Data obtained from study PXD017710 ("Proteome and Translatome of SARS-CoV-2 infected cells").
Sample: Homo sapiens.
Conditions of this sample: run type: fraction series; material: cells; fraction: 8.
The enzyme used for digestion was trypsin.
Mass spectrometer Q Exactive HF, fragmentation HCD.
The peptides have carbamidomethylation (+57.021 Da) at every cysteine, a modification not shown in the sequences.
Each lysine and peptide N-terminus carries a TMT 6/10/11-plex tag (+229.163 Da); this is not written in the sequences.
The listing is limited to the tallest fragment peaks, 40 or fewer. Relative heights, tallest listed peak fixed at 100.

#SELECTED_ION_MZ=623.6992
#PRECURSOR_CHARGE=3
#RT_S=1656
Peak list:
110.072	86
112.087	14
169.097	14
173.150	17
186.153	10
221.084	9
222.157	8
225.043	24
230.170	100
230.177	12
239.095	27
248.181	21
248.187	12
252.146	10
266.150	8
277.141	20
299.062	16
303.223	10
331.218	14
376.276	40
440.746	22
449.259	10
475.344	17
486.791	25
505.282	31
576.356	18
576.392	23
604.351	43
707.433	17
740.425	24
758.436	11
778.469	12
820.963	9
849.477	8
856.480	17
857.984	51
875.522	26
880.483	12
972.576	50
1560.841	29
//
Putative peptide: TSSVHRPPAMTVK
Assignment confidence: high
Modified residues: only the fixed ones
Error: +2.7 ppm
Source protein: DNA polymerase delta subunit 3 (POLD3, Q15054)
Neutral mass: 1868.076 Da
Order not fixed by the main ion series: H5-R6
Ions assigned:
m/z 230.170: cleaved tag
m/z 110.072: Imm-H
m/z 972.576: y7+
m/z 604.351: b4+
m/z 376.276: y1+
m/z 505.282: b3+
m/z 875.522: y6+
m/z 486.791: y7++
m/z 576.392: y3+
m/z 440.746: b6-NH3++
m/z 576.356: a4+
m/z 475.344: y2+
m/z 707.433: y4+
m/z 331.218: b1+
m/z 169.097: PA internal
m/z 112.087: Imm-R-NH3
m/z 778.469: y5+
m/z 880.483: b6-NH3+
m/z 303.223: a1+
m/z 449.259: b6++
m/z 266.150: PPA internal